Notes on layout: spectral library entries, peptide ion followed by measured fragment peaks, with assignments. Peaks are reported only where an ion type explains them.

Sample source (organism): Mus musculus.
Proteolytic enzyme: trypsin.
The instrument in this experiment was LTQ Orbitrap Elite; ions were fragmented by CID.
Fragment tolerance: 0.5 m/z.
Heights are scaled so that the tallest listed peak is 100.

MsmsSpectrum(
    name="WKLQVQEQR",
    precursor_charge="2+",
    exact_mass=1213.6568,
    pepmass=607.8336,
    ions=[(298.09, 26, "b2-17"), (303.14, 10, "y2"), (315.03, 10, "b2"), (410.23, 4, "b3-18"), (411.35, 5, "b3-17"), (428.32, 17, "b3"), (432.19, 5, "y3"), (514.87, 25, "y8^2+"), (539.25, 6, "b4-17"), (542.39, 5, "y4-18"), (560.27, 26, "y4"), (561.14, 5, "y4 13C"), (655.45, 5, "b5"), (659.34, 23, "y5"), (769.50, 4, "y6-18"), (770.39, 6, "y6-17"), (787.43, 40, "y6"), (788.31, 6, "y6 13C"), (900.45, 100, "y7"), (901.39, 15, "y7 13C"), (912.55, 8, "b7"), (1040.64, 4, "b8")]
)
How sure: 0.99

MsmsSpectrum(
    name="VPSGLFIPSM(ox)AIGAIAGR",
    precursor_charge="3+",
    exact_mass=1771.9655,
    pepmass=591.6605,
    ions=[(232.15, 5, "y2"), (303.19, 8, "y3"), (416.29, 17, "y4"), (454.44, 2, "b5"), (487.35, 12, "y5"), (488.35, 5, "y5 13C"), (514.36, 23, "b10-18^2+"), (521.45, 7, "y11-18^2+"), (523.25, 7, "b10^2+"), (530.40, 17, "y11^2+"), (544.39, 100, "y6"), (545.38, 4, "y6 13C"), (549.86, 4, "b11-18^2+"), (558.96, 24, "b11^2+"), (601.47, 8, "b6"), (615.41, 14, "b12^2+"), (634.94, 2, "b13-18^2+"), (643.95, 25, "b13^2+"), (657.45, 8, "y7"), (679.40, 24, "b14^2+"), (714.48, 50, "b7"), (728.56, 9, "y8"), (736.00, 18, "b15^2+"), (771.49, 18, "b16^2+"), (799.97, 3, "b17^2+"), (1045.63, 4, "b10"), (1116.68, 21, "b11")]
)
How sure: 0.98